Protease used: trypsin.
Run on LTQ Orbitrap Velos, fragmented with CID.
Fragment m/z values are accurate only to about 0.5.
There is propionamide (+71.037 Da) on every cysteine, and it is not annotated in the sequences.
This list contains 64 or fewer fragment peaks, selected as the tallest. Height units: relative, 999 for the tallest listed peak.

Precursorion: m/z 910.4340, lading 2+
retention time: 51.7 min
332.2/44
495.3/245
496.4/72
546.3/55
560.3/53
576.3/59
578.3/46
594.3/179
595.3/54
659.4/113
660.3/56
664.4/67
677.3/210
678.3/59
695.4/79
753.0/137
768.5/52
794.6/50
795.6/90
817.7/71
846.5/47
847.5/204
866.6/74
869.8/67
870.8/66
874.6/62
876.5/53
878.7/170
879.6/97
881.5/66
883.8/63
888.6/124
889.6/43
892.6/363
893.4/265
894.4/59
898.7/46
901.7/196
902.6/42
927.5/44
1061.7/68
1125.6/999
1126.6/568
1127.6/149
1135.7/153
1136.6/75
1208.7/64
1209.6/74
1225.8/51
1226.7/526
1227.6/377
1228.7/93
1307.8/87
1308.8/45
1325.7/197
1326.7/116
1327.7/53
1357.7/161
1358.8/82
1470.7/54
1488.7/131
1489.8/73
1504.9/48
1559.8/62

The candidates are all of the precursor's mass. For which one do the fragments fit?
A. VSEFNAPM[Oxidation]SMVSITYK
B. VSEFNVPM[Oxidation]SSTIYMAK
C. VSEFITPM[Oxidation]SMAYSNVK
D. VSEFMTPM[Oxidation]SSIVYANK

D = VSEFMTPM[Oxidation]SSIVYANK.

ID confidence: secure
Fragment ions:
- y10, 1125.6
- y10 isotope, 1126.6
- y11, 1226.7
- y11 isotope, 1227.6
- y4, 495.3
- b6-H2O, 677.3
- b12, 1325.7
- precursor-H2O 2+, 901.7
- b5 or y5, 594.3
- y12, 1357.7
- y13 2+, 753.0
- b13, 1488.7
- b12 isotope, 1326.7
- y12 isotope, 1358.8
- b6, 695.4
- y11-NH3, 1209.6
- b13 isotope, 1489.8
- y4 isotope, 496.4
- y8, 881.5
- b14, 1559.8
- b5-H2O, 576.3
- b13-H2O, 1470.7
- y7, 794.6
- y13, 1504.9
- y3, 332.2